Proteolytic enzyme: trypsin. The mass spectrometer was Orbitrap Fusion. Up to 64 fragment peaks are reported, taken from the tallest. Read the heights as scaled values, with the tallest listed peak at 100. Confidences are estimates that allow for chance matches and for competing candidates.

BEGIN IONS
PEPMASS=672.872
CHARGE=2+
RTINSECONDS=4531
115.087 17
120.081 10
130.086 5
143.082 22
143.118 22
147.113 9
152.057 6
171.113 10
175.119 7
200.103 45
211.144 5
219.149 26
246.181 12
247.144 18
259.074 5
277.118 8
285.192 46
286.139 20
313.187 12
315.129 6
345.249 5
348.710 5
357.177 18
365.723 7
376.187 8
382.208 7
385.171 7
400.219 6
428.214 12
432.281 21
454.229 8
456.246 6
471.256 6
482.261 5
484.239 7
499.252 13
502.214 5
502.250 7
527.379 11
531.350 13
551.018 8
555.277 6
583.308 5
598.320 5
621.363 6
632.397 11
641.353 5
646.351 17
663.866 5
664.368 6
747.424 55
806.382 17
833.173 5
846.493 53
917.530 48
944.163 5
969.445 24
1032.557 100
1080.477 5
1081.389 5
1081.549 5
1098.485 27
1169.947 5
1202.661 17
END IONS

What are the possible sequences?
AAGLDAVDTVSVVK (0.99)

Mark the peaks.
{"147.11": "y1", "246.18": "y2", "345.25": "y3", "432.28": "y4", "531.35": "y5", "632.40": "y6", "747.42": "y7", "846.49": "y8", "917.53": "y9", "1032.56": "y10", "1202.66": "y12", "143.08": "b2", "200.10": "b3", "313.19": "b4", "428.21": "b5", "499.25": "b6", "598.32": "b7", "130.09": "y1-NH3", "1081.55": "b12-H2O", "115.09": "a2", "285.19": "a4", "400.22": "a5", "471.26": "a6", "663.87": "precursor-H2O²⁺", "143.12": "GL-CO internal", "171.11": "GL internal", "286.14": "GLD internal", "357.18": "AGLD internal", "664.37": "precursor-H2O²⁺ isotope"}